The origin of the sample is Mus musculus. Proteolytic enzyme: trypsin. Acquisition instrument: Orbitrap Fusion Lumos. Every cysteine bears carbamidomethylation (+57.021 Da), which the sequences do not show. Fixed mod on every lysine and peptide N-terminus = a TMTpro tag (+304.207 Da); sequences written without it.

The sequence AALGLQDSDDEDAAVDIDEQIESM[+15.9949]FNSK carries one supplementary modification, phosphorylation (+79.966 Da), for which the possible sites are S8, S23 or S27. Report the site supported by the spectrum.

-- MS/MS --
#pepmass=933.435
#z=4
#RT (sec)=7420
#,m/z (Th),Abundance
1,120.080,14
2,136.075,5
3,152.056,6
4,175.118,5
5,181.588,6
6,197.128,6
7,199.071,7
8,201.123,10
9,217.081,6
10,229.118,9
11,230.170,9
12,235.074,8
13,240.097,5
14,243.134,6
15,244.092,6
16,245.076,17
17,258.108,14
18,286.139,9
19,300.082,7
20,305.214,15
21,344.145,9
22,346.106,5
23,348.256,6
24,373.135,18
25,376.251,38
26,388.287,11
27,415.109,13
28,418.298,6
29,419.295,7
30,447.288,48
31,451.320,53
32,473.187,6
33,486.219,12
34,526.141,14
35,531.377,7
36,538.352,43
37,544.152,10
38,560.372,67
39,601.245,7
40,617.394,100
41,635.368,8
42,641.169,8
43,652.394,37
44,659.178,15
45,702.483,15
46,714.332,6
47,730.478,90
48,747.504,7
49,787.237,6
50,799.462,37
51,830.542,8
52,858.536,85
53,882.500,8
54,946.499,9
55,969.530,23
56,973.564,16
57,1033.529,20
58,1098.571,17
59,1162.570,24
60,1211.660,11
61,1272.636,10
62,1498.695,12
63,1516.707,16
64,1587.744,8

The site turns out to be S8: AALGLQDS[+79.9663]DDEDAAVDIDEQIESM[+15.9949]FNSK. y6 at 1033.529 and y7 at 1162.570 can be explained by S8 but not by S23. y2 at 538.352, y3 at 652.394 and y4 at 799.462: consistent with S8, not with S27.

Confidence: firm
Fragment matches: 451.32 y1, 538.35 y2, 652.39 y3, 799.46 y4, 946.50 y5, 1033.53 y6, 1162.57 y7, 376.25 b1, 447.29 b2, 560.37 b3, 617.39 b4, 730.48 b5, 858.54 b6, 973.56 b7, 635.37 y3-NH3, 882.50 y5-CH4SO, 969.53 y6-CH4SO, 1098.57 y7-CH4SO, 1211.66 y8-CH4SO, 1272.64 b10-H3PO4, 1516.71 b12-H3PO4, 1587.74 b13-H3PO4, 348.26 a1, 419.30 a2, 702.48 a5, 830.54 a6, 199.07 int. ES-H2O, 201.12 int. DI-CO, 217.08 int. ES, 229.12 int. DI, 235.07 int. SM[+15.9949], 240.10 int. EQ-H2O, 243.13 int. IE, 244.09 int. QD, 245.08 int. DE, 258.11 int. EQ, 286.14 int. AVD, 344.15 int. DID, 373.14 int. DEQ, 473.19 int. DIDE, 486.22 int. IDEQ, 120.08 Imm-F, 305.21 intact tag